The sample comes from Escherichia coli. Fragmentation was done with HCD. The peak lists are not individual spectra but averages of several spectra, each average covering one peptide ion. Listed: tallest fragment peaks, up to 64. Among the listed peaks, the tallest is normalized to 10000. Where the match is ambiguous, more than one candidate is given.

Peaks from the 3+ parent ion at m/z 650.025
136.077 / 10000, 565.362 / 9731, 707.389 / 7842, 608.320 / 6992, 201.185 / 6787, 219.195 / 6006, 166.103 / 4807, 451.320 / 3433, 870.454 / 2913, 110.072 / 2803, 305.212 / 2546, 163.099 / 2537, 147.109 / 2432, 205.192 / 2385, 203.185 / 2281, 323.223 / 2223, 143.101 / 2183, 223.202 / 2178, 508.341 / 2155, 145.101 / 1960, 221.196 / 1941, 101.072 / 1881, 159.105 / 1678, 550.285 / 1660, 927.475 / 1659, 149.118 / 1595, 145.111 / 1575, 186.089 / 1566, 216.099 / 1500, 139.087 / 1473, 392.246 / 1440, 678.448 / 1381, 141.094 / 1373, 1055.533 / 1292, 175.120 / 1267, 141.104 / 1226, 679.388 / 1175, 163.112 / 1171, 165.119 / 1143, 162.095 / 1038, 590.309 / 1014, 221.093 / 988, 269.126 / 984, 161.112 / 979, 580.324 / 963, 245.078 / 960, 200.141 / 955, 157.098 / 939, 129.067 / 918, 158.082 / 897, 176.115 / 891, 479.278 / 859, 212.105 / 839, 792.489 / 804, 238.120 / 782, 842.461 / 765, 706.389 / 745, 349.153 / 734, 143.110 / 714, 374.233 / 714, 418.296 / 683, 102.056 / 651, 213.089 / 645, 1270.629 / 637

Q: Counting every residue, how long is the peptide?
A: The peptide is 13 residues long.

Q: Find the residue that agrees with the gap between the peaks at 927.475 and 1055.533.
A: Gap of 128.058 observed, consistent with residue mass 128.059 for glutamine (Q).

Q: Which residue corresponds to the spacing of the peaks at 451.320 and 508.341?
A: A difference of 57.021 is observed; it matches glycine (G), residue mass 57.021.

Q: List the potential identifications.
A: (itraq8)-SSEVYGQTNIGGK(itraq8) (confident, 99%)

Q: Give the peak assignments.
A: immonium Q at 101.072; immonium E at 102.056; immonium Y at 136.077; cleaved tag at 305.212; internal-YGQ at 349.153; b1 at 392.246; y1 at 451.320; b2 at 479.278; y2 at 508.341; y3 at 565.362; a3 at 580.324; b3-H2O at 590.309; b3 at 608.320; y4 at 678.448; a4 at 679.388; b4 at 707.389; y5 at 792.489; a5 at 842.461; b5 at 870.454; b6 at 927.475; b7 at 1055.533; b9 at 1270.629

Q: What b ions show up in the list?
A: b1, b2, b3, b4, b5, b6, b7 and b9.

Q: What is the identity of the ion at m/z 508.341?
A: Ion: y2. m/z: 508.341. Corresponds to the last 2 residues (GK), charge 1+.

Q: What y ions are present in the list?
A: y1, y2, y3, y4 and y5.